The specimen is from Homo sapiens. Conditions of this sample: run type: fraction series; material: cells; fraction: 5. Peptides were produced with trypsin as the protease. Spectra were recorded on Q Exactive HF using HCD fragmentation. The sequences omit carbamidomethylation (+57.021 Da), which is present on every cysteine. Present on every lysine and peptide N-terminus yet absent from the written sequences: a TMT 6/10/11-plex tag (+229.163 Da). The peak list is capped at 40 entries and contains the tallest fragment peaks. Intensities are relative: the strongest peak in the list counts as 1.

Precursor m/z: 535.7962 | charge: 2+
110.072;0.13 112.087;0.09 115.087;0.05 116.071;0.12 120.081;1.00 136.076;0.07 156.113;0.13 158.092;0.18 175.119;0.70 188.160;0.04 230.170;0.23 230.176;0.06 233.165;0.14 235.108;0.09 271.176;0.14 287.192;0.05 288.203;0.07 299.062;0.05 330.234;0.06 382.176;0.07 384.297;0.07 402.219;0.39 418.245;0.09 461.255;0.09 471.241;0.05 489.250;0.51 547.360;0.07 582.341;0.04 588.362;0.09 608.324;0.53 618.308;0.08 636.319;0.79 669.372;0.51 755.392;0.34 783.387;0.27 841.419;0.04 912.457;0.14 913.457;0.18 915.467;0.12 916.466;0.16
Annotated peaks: 175.119 = y1 +R, 288.203 = y2 +I, 582.341 = y4 +FF, 669.372 = y5 +S, 287.192 = b1 +G, 402.219 = b2 +D, 489.250 = b3 +S, 636.319 = b4 +F, 783.387 = b5 +F, 158.092 = y1-17, 271.176 = y2-17, 418.245 = y3-17, 471.241 = b3-18, 618.308 = b4-18, 461.255 = a3, 608.324 = a4, 755.392 = a5, 235.108 = int. SF, 382.176 = int. SFF, 112.087 = Imm-R-17, 120.081 = Imm-F, 230.170 = whole tag
Top hit: GDSFFIR (0.99)
Mods: only the fixed ones
Molecular formula: C47[13C]4H76N11[15N]O13
Calculated monoisotopic mass: 1069.5759 Da
Bond coverage: 6 of 6
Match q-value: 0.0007
Precursor neutral mass: 1069.578 Da